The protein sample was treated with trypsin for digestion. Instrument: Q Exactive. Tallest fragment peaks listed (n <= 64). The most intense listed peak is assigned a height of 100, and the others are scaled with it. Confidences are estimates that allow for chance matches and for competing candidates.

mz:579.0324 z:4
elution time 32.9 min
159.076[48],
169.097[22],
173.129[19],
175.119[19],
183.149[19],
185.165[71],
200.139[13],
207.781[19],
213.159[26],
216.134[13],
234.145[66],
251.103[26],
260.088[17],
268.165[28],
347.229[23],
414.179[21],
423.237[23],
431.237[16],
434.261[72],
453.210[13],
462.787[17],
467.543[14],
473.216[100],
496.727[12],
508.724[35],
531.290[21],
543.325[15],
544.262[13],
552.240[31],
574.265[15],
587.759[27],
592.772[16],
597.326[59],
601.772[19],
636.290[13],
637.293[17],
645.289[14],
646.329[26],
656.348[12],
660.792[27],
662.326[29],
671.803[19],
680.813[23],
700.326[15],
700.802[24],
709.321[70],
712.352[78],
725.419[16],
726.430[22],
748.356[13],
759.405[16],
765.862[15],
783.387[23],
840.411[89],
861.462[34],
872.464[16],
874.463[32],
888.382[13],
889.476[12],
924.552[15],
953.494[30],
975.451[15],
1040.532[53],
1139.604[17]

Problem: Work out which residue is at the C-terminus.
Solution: Lysine, K.

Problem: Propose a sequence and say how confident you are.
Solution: ASGDTDAKYHQVSLGADYSLSK
Est. probability: 0.99
Other candidates: none close

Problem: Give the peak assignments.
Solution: y2 +SK at 234.145 | y3 +L at 347.229 | y4 +S at 434.261 | y5 +Y at 597.326 | y6 +D at 712.352 | y7 +A at 783.387 | y8 +G at 840.411 | y9 +L at 953.494 | y10 +S at 1040.532 | y11 +V at 1139.604 | b2 +AS at 159.076 | b11++ at 587.759 | b12++ +V at 637.293 | b13++ +S at 680.813 | b15++ +LG at 765.862 | y2-H2O at 216.134 | b13-H2O++ at 671.803 | int. SGD at 260.088

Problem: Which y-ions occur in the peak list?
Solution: y2, y3, y4, y5, y6, y7, y8, y9, y10 and y11.

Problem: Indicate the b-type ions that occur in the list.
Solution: b2, b11, b12, b13 and b15.

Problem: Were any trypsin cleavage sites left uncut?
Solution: The count is 1, after K8.

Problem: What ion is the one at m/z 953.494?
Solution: That's y9 at m/z 953.494, in other words the last 9 residues (LGADYSLSK), charge 1+.